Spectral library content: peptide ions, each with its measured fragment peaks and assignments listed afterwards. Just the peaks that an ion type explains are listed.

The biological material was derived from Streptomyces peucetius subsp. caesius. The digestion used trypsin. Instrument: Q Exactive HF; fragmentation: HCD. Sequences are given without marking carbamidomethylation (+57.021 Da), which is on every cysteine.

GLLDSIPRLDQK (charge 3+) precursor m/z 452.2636
101.072 10 immonium Q
129.102 25 y1-H2O
130.087 10 y1-NH3
143.118 100 a2
147.113 12 y1
171.113 16 b2
257.161 18 y2-H2O
258.145 23 y2-NH3
275.172 9 y2
536.291 8 y9^2
739.404 8 y6-NH3
756.437 36 y6
956.546 9 y8
Certainty: very strong

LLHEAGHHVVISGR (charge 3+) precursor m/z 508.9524
110.072 100 immonium H
158.093 7 y1-NH3
175.120 33 y1
199.181 14 a2
258.145 9 int ISG
266.125 13 int AGH
319.173 6 y3
384.230 12 y7^2
395.165 30 int HEAG
432.257 14 y4
433.564 15 y12^3
448.230 8 b8^2
531.325 64 y5
572.307 8 y11-H2O^2
630.397 24 y6
649.839 12 y12^2
767.453 13 y7
Certainty: very strong